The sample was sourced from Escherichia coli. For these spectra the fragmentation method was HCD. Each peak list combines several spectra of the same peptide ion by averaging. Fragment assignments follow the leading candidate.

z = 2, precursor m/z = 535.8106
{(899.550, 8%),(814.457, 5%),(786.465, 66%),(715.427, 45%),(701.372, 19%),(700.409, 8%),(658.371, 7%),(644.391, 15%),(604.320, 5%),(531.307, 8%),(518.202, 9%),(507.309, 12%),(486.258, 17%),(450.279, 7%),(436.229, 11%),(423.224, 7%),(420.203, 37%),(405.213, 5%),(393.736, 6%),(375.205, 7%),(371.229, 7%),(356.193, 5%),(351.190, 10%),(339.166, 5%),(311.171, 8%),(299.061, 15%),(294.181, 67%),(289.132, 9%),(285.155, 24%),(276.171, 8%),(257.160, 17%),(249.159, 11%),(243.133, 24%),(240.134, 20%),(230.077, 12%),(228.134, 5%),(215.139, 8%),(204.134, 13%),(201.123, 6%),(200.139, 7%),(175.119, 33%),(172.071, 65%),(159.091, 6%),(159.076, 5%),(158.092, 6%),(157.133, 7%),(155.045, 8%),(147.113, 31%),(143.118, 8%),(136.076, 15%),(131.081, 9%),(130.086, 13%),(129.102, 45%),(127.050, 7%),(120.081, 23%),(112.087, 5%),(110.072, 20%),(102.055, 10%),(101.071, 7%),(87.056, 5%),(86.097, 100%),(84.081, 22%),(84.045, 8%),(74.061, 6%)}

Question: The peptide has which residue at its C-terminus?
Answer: K (lysine).

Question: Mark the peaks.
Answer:
immonium L/I 86.097
y7 786.465
b2 172.071
y1-H2O 129.102
y6 715.427
y1 147.113
b3 285.155
immonium K-NH3 84.081
a3 257.160
y5 644.391
y1-NH3 130.086
y8 899.550
b2-NH3 155.045
y4 531.307
int. NI-CO 200.139
y8^2 450.279
y3 375.205
y7^2 393.736
int. NI 228.134
b4-NH3 339.166
immonium R-NH3 112.087
immonium N 87.056
b4 356.193

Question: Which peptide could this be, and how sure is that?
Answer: GNIAAIRPMK
Estimated confidence: firm, 99%

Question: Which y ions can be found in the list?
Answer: y1, y3, y4, y5, y6, y7 and y8.

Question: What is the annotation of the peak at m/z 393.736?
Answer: You are looking at y7^2 at m/z 393.736, which corresponds to the last 7 residues (AAIRPMK), charge 2+.

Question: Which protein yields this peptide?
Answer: Cell shape-determining protein MreB (mreB, P0A9X4), residues 68 to 77.